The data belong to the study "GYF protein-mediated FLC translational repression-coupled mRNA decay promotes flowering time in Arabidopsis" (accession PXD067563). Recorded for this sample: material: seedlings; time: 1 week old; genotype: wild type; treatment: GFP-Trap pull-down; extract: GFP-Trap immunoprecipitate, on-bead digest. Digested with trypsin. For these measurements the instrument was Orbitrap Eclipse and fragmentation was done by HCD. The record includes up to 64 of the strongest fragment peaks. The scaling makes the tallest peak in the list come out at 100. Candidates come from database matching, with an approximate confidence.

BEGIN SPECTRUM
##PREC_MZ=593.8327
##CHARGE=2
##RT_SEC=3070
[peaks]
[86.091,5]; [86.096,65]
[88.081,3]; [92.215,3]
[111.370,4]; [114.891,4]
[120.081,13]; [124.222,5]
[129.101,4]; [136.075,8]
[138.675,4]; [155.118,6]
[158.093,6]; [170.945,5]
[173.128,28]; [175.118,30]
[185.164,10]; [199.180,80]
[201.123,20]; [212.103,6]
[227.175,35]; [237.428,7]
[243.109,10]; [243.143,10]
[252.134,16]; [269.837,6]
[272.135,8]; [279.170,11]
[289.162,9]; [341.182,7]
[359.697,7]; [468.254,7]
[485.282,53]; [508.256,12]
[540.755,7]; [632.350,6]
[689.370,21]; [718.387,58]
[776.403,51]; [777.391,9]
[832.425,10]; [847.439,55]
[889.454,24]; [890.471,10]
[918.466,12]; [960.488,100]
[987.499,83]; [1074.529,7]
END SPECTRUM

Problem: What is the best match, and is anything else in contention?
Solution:
#1 LIAGNPLFADR: 0.99

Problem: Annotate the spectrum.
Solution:
86.096 → L/I immonium
120.081 → F immonium
158.093 → y(1)-NH3
175.118 → y(1)
199.180 → a(2)
212.103 → NP internal
227.175 → b(2)
243.109 → AGN internal
272.135 → y(2)-H2O
359.697 → y(6)++
508.256 → y(4)
718.387 → y(6)
832.425 → y(7)
889.454 → y(8)
960.488 → y(9)